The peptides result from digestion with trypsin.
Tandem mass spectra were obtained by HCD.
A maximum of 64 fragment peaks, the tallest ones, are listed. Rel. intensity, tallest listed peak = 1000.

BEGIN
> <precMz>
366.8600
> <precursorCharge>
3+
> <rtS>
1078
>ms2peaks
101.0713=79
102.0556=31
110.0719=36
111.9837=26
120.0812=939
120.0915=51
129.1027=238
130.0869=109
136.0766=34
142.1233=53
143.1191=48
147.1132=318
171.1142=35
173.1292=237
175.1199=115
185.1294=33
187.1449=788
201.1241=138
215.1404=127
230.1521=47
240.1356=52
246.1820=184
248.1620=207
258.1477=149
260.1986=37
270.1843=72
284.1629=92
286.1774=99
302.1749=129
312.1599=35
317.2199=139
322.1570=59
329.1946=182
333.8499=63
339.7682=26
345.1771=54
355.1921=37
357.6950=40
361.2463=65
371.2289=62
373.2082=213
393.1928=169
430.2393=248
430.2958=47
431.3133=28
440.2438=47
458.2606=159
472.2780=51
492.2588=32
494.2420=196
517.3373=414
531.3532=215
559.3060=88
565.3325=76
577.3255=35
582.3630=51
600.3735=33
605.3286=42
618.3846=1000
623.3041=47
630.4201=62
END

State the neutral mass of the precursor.
Applying (m/z − 1.00728) × 3 yields 1097.558 Da.

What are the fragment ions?
175.1199	y1
322.1570	y2
393.1928	y3
494.2420	y4
258.1477	b2
345.1771	b3
458.2606	b4
605.3286	b5
329.1946	y3-CH4SO
430.2393	y4-CH4SO
623.3041	y5-H2O
240.1356	b2-H2O
440.2438	b4-H2O
230.1521	a2
102.0556	immonium E
120.0812	immonium F

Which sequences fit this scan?
* KESLFTAM(+15.99)R, 0.99

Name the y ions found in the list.
y1, y2, y3 and y4.

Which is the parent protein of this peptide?
Cytochrome B pre-mRNA-processing protein 6 (CBP6, P07253), residues 148 to 156.